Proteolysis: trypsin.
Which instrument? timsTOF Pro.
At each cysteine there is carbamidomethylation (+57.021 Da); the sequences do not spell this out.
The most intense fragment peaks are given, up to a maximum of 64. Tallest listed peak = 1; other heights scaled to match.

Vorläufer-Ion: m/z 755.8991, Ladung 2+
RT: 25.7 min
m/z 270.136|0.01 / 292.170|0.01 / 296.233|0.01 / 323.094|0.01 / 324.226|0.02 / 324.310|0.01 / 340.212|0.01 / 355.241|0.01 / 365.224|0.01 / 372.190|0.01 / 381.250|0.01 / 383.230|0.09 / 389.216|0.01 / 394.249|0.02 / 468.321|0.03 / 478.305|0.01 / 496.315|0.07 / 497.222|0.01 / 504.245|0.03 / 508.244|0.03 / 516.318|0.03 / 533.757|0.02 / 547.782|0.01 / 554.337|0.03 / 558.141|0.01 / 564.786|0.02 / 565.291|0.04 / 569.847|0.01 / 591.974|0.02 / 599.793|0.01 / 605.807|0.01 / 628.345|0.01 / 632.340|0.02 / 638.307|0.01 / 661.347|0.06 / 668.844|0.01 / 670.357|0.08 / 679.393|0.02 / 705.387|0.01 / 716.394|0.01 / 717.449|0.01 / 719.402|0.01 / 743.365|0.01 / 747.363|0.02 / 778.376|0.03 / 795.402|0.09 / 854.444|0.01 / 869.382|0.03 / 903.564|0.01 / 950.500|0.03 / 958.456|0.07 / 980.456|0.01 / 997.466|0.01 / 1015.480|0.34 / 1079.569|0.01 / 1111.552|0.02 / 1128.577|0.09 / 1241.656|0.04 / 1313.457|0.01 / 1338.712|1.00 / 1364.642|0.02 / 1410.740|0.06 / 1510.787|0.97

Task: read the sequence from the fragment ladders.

The precursor's neutral mass is 1509.784 Da, given m/z 755.8991 and charge 2+.

With water plus a proton (19.018) as the starting point, the y ladder from the C-terminus reads:
y ion 389.216: +370.198 = an unassigned stretch
y ion 504.245: +115.029 = D
y ion 632.340: +128.095 = K
y ion 795.402: +163.062 = Y
y ion 958.456: +163.054 = Y
y ion 1015.480: +57.024 = G
y ion 1128.577: +113.097 = L/I
y ion 1241.656: +113.079 = L/I
y ion 1338.712: +97.056 = P
Going from the last y ion to the whole peptide (MH+): 172.08 = a mass that would fit A + T

b series, read from the N-terminus, beginning at a proton (1.007):
b ion 383.230: +382.223 = an unassigned stretch
b ion 496.315: +113.085 = L/I
b ion 716.394: +220.079 = a mass that would fit G + Y

Partial sequence: <gap 172.08>PLLGYYKD<gap 370.198>. Leu and Ile weigh the same, so both are written L.

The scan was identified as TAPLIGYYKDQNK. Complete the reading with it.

172.08 Da is TA, whose residues add up to 172.085.
370.198 Da is QNK, whose residues add up to 370.196.
Peptide mass: 1509.783 Da (calculated).

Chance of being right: 99%
Ion assignments:
  365.224 b4-H2O
  372.190 y3-NH3
  381.250 internal PLIG
  383.230 b4
  389.216 y3
  468.321 a5
  478.305 b5-H2O
  496.315 b5
  504.245 y4
  508.244 y8++
  564.786 y9++
  632.340 y5
  661.347 y11-NH3++
  705.387 y12++
  716.394 b7
  778.376 y6-NH3
  795.402 y6
  958.456 y7
  997.466 y8-H2O
  1015.480 y8
  1111.552 y9-NH3
  1128.577 y9
  1241.656 y10
  1338.712 y11
  1510.787 p